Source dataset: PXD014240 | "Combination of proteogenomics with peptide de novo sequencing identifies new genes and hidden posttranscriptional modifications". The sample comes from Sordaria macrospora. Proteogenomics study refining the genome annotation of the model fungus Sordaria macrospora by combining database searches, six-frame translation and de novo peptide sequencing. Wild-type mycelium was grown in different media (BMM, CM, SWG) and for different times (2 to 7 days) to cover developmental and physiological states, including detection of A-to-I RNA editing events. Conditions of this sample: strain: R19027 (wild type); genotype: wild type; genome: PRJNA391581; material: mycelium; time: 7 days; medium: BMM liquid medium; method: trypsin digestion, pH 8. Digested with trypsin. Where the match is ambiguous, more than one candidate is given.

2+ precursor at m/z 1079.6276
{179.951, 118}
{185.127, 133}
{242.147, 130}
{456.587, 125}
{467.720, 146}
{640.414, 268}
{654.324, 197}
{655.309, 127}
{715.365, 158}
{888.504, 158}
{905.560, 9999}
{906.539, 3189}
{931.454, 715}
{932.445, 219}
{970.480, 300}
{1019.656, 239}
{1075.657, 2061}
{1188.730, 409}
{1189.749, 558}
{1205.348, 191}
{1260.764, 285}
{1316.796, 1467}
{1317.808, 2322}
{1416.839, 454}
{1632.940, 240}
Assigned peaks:
640.414  y_6
905.560  y_9 +PPA
1075.657  y_11 +GI
1188.730  y_12 +L
1316.796  y_14 +GA
185.127  b_2 +AL
242.147  b_3 +G
970.480  b_10
1317.808  y_14 iso1
Assignment: ALGVWDTVGALGIPPAPVIGVR
Estimated confidence: high, 90%
PTMs: none | Molecular formula: C101H164N26O26 | Mass error: +4.5 ppm | Intensity explained: 71% | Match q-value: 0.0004 | Protein's organism: Sordaria macrospora | Measured neutral mass: 2157.241 Da